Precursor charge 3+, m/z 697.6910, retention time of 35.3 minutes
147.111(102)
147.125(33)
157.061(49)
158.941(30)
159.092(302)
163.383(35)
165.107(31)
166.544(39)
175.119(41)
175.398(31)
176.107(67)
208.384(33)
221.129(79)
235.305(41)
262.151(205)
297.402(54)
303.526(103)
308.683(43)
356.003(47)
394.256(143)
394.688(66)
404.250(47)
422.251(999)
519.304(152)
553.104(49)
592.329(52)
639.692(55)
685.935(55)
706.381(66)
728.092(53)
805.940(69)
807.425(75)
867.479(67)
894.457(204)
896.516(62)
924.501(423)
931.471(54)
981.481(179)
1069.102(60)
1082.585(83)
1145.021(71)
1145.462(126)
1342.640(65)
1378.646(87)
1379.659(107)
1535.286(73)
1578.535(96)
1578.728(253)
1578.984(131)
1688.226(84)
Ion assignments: 147.111 -> y1, 159.092 -> Imm-W, 308.683 -> b6++, 394.256 -> a4, 404.250 -> y4, 422.251 -> b4, 519.304 -> b5, 592.329 -> y6, 706.381 -> y7, 807.425 -> y8, 867.479 -> b9, 894.457 -> y9, 924.501 -> b10, 981.481 -> y10, 1378.646 -> y14, 1379.659 -> y14 isotope
Likeliest peptide: RPPAPPPPGGWSSTNSTGSIK
Conf.: 99%
Share of listed intensity explained: 56%
Backbone bonds with an ion: 13 of 20
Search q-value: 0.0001
Observed mass: 2090.051 Da
Stretches of unproven order: R1-A4, P8-G9, S16-T17, G18-I20

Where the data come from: The specimen is from Schistosoma mansoni. Experimental condition: material: esophageal fragment; time: adult, 45 days after mouse infection. The sample was digested using trypsin.